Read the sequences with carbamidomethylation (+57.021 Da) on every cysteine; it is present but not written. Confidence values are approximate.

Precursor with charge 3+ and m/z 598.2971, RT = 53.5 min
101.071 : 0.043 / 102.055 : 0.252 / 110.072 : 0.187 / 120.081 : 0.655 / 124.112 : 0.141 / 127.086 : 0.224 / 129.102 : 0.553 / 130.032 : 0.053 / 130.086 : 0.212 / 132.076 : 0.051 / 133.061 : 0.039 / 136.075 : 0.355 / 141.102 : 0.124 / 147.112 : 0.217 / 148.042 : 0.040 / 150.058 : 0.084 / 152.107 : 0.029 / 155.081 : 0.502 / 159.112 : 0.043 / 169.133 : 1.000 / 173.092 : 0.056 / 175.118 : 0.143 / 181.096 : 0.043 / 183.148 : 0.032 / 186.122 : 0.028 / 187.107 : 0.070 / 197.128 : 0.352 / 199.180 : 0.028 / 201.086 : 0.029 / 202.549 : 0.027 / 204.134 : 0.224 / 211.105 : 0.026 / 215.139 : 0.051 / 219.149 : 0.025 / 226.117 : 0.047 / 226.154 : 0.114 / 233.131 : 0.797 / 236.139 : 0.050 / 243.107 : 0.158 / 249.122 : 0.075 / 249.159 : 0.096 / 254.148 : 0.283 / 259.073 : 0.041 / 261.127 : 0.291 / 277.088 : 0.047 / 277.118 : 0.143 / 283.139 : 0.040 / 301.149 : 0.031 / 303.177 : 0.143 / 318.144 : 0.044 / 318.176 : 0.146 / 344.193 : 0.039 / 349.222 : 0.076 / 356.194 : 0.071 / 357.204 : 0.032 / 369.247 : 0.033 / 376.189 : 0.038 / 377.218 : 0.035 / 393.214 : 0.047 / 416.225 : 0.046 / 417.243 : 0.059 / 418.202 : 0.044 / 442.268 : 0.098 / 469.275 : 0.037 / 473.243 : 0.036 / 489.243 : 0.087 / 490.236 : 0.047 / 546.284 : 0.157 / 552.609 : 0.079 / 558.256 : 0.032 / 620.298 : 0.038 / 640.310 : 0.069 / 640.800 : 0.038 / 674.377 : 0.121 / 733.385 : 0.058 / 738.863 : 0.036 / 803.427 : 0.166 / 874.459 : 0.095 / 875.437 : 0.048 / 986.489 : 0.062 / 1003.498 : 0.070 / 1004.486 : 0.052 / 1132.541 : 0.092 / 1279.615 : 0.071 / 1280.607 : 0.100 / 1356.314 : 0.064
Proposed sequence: M(ox)LGPVFEEAEKEVNGK (confidence 99%)
PTMs: oxidation on M1; Formula: C78H125N19O27S; Bond coverage: 13 of 15; Protein: Thioredoxin (HMPREF9195_01176, A0AA87NT29); Position in protein: 35-50; Observed mass: 1791.869 Da; Stretches of unproven order: M1-L2, P4-V5
Peaks accounted for:
y1 147.112
y2 204.134
y3 318.176
y4 417.243
y5 546.284
y6 674.377
y7 803.427
y8 874.459
y9 1003.498
y10 1132.541
y11 1279.615
y11^2+ 640.310
b2 261.127
b3 318.144
y1-H2O 129.102
y1-NH3 130.086
y2-H2O 186.122
y2-NH3 187.107
y3-NH3 301.149
y7-H2O^2+ 393.214
y9-NH3 986.489
y10-NH3^2+ 558.256
b2-CH4SO 197.128
b3-CH4SO 254.148
a2 233.131
internal-PVF 344.193
Imm-E 102.055
Imm-F 120.081

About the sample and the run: Sample details: material: cell pellet. Proteolysis was carried out with trypsin. The spectra were recorded on Q Exactive.